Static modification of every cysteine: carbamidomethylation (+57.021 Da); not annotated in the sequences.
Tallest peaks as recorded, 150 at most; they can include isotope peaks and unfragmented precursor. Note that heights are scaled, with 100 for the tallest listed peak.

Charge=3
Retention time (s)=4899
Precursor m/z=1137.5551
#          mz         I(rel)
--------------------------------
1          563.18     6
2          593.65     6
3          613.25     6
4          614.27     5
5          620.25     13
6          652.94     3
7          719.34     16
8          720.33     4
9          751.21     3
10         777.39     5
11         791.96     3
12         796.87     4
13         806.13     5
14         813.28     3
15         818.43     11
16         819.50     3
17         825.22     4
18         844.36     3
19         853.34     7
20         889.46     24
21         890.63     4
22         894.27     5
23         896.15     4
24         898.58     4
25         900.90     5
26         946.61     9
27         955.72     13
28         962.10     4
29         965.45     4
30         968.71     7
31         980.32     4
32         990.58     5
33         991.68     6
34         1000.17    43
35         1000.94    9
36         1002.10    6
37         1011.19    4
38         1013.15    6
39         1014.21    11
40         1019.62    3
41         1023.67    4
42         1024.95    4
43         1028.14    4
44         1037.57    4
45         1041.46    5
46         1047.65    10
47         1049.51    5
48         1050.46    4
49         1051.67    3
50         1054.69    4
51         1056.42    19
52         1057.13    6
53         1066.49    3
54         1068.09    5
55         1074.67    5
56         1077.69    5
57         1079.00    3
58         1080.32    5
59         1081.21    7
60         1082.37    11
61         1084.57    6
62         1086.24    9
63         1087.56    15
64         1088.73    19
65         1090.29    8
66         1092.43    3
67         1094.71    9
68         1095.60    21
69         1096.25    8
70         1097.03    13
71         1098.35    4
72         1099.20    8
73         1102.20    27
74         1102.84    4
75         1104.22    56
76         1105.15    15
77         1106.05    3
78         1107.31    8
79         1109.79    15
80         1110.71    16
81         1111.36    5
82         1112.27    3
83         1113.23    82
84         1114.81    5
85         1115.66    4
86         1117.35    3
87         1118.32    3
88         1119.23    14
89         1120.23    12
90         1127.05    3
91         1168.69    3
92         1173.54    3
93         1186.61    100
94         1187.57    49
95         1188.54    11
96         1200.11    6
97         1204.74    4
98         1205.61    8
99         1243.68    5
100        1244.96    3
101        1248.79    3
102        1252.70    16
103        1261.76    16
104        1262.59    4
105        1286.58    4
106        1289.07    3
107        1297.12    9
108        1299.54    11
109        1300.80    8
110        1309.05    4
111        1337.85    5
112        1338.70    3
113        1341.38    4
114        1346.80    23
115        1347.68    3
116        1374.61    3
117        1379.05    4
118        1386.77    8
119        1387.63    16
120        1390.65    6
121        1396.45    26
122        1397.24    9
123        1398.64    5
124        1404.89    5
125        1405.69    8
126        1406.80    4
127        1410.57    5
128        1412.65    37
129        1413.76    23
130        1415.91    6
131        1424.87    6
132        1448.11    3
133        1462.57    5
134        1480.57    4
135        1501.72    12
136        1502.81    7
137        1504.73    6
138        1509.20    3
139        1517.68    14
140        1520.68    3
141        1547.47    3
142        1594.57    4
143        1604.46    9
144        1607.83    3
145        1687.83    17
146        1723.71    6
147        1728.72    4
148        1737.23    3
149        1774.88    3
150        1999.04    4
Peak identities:
563.18	y6
620.25	y7 +G
719.34	y8 +V
818.43	y9 +V
889.46	y10 +A
1186.61	y13 +PSI
1386.77	y15 +SL
1501.72	y16 +D
1687.83	y17 +W
1999.04	y20 +PTL
1000.17	y20 2+
1200.11	y24 2+
1299.54	b13
1412.65	b14 +L
1723.71	b17 +PTL
955.72	b18 2+ +W
1113.23	b21 2+ +DSL
1261.76	b24 2+ +PSI
1297.12	b25 2+ +A
1346.80	b26 2+ +V
1396.45	b27 2+ +V
1517.68	b30 2+ +GGQ
1604.46	b32 2+ +SS
1104.22	b21-H2O 2+
1252.70	b24-H2O 2+
946.61	b18-H2O 2+ or y28 3+
1047.65	b20-H2O 2+ or y21-H2O 2+
1056.42	b20 2+ or y21 2+
1387.63	b27-H2O 2+ or b27-NH3 2+
720.33	y8 13C
819.50	y9 13C
890.63	y10 13C
1187.57	y13 13C
1413.76	b14 13C
1502.81	y16 13C
Interpretation: ACTALGDHGEESALPTLWDSLPSIAVVGGQSSGK 99%
Modifications: only the fixed ones | Molecular formula: C146H232N40O52S | Mass error: -0.7 ppm | Share of listed intensity explained: 52% | Bond coverage: 14 of 33 | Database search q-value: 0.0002 | Measured neutral mass: 3409.643 Da

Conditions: The enzyme used for digestion was trypsin. The fragmentation method was CID. Fragment masses are of low resolution, good to about 0.5 m/z.